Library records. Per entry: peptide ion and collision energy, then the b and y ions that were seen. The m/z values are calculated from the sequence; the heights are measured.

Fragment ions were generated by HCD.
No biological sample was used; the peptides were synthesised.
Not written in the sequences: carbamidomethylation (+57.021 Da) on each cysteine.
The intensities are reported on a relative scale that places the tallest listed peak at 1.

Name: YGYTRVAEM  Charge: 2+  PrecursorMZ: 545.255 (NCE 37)
> 150.0583 0.241 "y1"
> 221.0921 0.164 "b2"
> 279.1009 0.024 "y2"
> 321.1557 0.031 "b5++"
> 605.3076 0.070 "y5"
> 641.3042 0.166 "b5"
> 706.3552 0.330 "y6"
> 740.3726 0.060 "b6"
> 811.4097 0.114 "b7"
> 869.4186 0.389 "y7"
> 926.4400 1.000 "y8"
> 940.4523 0.148 "b8"

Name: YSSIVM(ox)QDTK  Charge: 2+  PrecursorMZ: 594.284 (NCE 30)
> 147.1128 0.238 "y1"
> 248.1605 0.303 "y2"
> 251.1026 0.320 "b2"
> 338.1347 0.094 "b3"
> 363.1874 0.086 "y3"
> 369.1786 0.080 "y6++"
> 425.7206 0.032 "y7++"
> 451.2187 0.021 "b4"
> 469.2366 0.055 "y8++"
> 491.2460 0.148 "y4"
> 512.7526 0.020 "y9++"
> 550.2871 0.016 "b5"
> 638.2814 0.514 "y5"
> 737.3498 1.000 "y6"
> 850.4339 0.363 "y7"
> 937.4659 0.663 "y8"
> 940.4081 0.057 "b8"
> 1024.4979 0.472 "y9"

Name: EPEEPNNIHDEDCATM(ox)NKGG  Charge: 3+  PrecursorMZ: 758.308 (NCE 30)
> 227.1026 0.059 "b2"
> 261.1557 0.099 "y3"
> 356.1452 0.060 "b3"
> 375.1987 0.107 "y4"
> 522.2341 0.103 "y5"
> 623.2817 0.155 "y6"
> 675.7561 0.115 "y12++"
> 694.3188 0.111 "y7"
> 732.2981 0.036 "y13++"
> 789.3196 0.121 "y14++"
> 846.3411 0.114 "y15++"
> 854.3495 0.172 "y8"
> 894.8674 1.000 "y16++"
> 959.3887 0.041 "y17++"
> 969.3765 0.069 "y9"
> 1006.8835 0.024 "b17++"
> 1023.9100 0.049 "y18++"
> 1098.4191 0.029 "y10"
> 1213.4459 0.099 "y11"
> 1350.5049 0.146 "y12"
> 1463.5890 0.023 "y13"

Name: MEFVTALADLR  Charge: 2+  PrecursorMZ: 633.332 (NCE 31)
> 175.1190 0.061 "y1"
> 261.0904 1.000 "b2"
> 288.2030 0.604 "y2"
> 294.1792 0.003 "y5++"
> 380.2216 0.005 "y7++"
> 403.2299 0.058 "y3"
> 408.1588 0.497 "b3"
> 429.7558 0.002 "y8++"
> 474.2671 0.138 "y4"
> 507.2272 0.029 "b4"
> 587.3511 0.216 "y5"
> 608.2748 0.013 "b5"
> 658.3882 0.283 "y6"
> 679.3120 0.009 "b6"
> 759.4359 0.885 "y7"
> 792.3961 0.002 "b7"
> 858.5043 0.302 "y8"
> 1005.5728 0.364 "y9"
> 1134.6154 0.057 "y10"

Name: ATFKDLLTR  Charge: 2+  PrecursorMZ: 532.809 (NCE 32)
> 173.0921 0.121 "b2"
> 175.1190 0.246 "y1"
> 276.1666 0.211 "y2"
> 373.2320 0.205 "y6++"
> 389.2507 0.115 "y3"
> 446.7662 0.314 "y7++"
> 497.2900 0.252 "y8++"
> 502.3347 0.318 "y4"
> 563.2824 0.038 "b5"
> 617.3617 1.000 "y5"
> 676.3665 0.024 "b6"
> 745.4567 0.589 "y6"
> 789.4505 0.014 "b7"
> 892.5251 0.382 "y7"
> 993.5728 0.020 "y8"

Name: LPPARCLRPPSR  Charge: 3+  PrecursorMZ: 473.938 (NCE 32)
> 175.1190 0.694 "y1"
> 211.1441 0.257 "b2"
> 443.2398 0.042 "y7++"
> 456.2565 0.552 "y4"
> 482.7791 0.276 "b8++"
> 521.2903 0.043 "y8++"
> 579.8318 0.247 "b10++"
> 605.3353 1.000 "y10++"
> 623.3479 0.204 "b11++"
> 653.8617 0.264 "y11++"
> 695.3657 0.044 "b6"

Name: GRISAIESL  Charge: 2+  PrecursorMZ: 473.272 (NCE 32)
> 132.1019 0.454 "y1"
> 214.1299 0.031 "b2"
> 219.1339 0.627 "y2"
> 299.6872 0.009 "b6++"
> 327.2139 0.017 "b3"
> 348.1765 0.010 "y3"
> 364.2085 0.009 "b7++"
> 407.7245 0.011 "b8++"
> 414.2459 0.033 "b4"
> 485.2831 0.468 "b5"
> 598.3671 0.649 "b6"
> 727.4097 1.000 "b7"
> 814.4418 0.238 "b8"

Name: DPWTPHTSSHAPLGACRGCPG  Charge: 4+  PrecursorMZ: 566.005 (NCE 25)
> 173.0921 1.000 "y2"
> 213.0870 0.188 "b2"
> 333.1227 0.017 "y3"
> 367.6665 0.030 "b6++"
> 382.8369 0.022 "b10+++"
> 389.1602 0.029 "y7++"
> 399.1663 0.095 "b3"
> 406.5160 0.053 "b11+++"
> 417.6709 0.019 "y8++"
> 438.8669 0.047 "b12+++"
> 474.2129 0.014 "y9++"
> 476.5616 0.055 "b13+++"
> 495.5688 0.034 "b14+++"
> 500.2140 0.134 "b4"
> 505.2223 0.016 "b9++"
> 519.2478 0.027 "b15+++"
> 522.7393 0.589 "y10++"
> 546.2453 0.037 "y5"
> 555.5842 0.092 "y16+++"
> 558.2579 0.127 "y11++"
> 573.7518 0.230 "b10++"
> 587.9351 0.177 "y17+++"
> 609.2703 0.303 "b11++"
> 621.6177 0.112 "y18+++"
> 624.6251 0.024 "b17+++"
> 643.6322 0.036 "b18+++"
> 683.6441 0.246 "y19+++"
> 696.9758 0.407 "b19+++"
> 706.2759 0.145 "y6"
> 714.3387 0.042 "b13++"
> 715.9951 0.029 "y20+++"
> 742.8495 0.051 "b14++"
> 764.3432 0.096 "y15++"
> 777.3130 0.079 "y7"
> 832.8726 0.021 "y16++"
> 834.3345 0.421 "y8"
> 881.3990 0.135 "y17++"
> 947.4186 0.084 "y9"
> 1009.4374 0.018 "b9"
> 1044.4713 0.144 "y10"
> 1217.5334 0.027 "b11"

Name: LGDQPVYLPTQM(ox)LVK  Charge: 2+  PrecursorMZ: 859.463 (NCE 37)
> 147.1128 0.115 "y1"
> 171.1128 0.412 "b2"
> 246.1812 0.081 "y2"
> 286.1397 0.663 "b3"
> 359.2653 0.084 "y3"
> 414.1983 0.288 "b4"
> 416.7335 0.032 "y7++"
> 473.2755 0.223 "y8++"
> 506.3007 0.170 "y4"
> 511.2511 0.075 "b5"
> 604.3414 0.052 "y10++"
> 610.3195 0.047 "b6"
> 634.3593 0.079 "y5"
> 735.4069 0.094 "y6"
> 773.3828 0.033 "b7"
> 832.4597 1.000 "y7"
> 886.4669 0.028 "b8"
> 945.5438 0.254 "y8"
> 1108.6071 0.188 "y9"
> 1207.6755 0.043 "y10"
> 1304.7283 0.159 "y11"

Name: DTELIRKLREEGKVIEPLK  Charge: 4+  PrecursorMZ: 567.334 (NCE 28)
> 147.1128 0.822 "y1"
> 217.0819 0.302 "b2"
> 260.1969 0.108 "y2"
> 300.1918 0.105 "y5++"
> 349.7260 0.275 "y6++"
> 357.2496 0.497 "y3"
> 442.2842 0.429 "y8++"
> 486.2922 0.308 "y4"
> 506.8055 0.072 "y9++"
> 523.6300 0.624 "b13+++"
> 556.6528 0.545 "b14+++"
> 571.3268 0.436 "y10++"
> 594.3475 0.282 "b15+++"
> 599.3763 0.656 "y5"
> 603.3754 0.103 "y15+++"
> 637.3617 0.593 "b16+++"
> 641.0701 0.253 "y16+++"
> 669.7126 0.240 "b17+++"
> 684.0843 1.000 "y17+++"
> 692.3832 0.666 "b11++"
> 707.4073 0.887 "b18+++"
> 717.7668 0.119 "y18+++"
> 784.9414 0.771 "b13++"
> 834.4756 0.098 "b14++"
> 856.4887 0.532 "b7"